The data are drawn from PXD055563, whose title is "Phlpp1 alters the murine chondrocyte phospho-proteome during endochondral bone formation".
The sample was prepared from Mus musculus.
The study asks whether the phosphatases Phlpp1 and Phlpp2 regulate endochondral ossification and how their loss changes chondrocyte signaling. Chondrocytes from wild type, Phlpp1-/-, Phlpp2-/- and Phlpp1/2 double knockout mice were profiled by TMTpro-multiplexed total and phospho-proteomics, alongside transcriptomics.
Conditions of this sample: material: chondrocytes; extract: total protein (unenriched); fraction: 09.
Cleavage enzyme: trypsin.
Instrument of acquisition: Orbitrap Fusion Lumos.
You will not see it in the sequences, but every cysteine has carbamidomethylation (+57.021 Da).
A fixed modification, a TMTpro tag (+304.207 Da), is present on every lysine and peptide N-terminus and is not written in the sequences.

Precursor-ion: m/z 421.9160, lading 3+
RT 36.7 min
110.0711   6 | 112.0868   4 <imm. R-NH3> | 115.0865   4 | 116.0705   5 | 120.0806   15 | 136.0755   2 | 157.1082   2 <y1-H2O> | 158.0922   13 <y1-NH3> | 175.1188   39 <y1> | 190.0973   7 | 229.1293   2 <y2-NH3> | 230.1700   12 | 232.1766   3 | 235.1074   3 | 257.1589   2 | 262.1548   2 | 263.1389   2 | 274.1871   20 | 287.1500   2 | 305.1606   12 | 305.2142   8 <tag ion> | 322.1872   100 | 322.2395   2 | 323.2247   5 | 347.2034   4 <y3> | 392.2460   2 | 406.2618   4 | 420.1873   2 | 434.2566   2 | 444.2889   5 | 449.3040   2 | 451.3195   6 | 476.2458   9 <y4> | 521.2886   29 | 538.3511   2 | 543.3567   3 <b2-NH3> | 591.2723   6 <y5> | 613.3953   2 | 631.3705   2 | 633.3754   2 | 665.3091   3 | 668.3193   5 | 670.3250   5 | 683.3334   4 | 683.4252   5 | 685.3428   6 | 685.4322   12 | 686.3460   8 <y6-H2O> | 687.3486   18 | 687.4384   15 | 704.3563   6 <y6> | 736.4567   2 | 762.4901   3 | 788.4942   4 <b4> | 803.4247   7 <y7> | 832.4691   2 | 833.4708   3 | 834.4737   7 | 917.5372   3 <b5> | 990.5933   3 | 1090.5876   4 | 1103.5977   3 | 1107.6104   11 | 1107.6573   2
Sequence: RVLDETAR
Assignment confidence: confident, 99%
Elemental formula: C47[13C]7H95N15[15N]2O17 | Theoretical neutral mass: 1262.7267 Da | Precursor error: -0.4 ppm | Share of listed intensity explained: 24% | Backbone bonds with an ion: 6 of 7 | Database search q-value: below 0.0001 | Protein: Lamin-B2 (Lmnb2, P21619) | Location: 83-90 | Protein's organism: Mus musculus | Order not fixed by the main ion series: T6-A7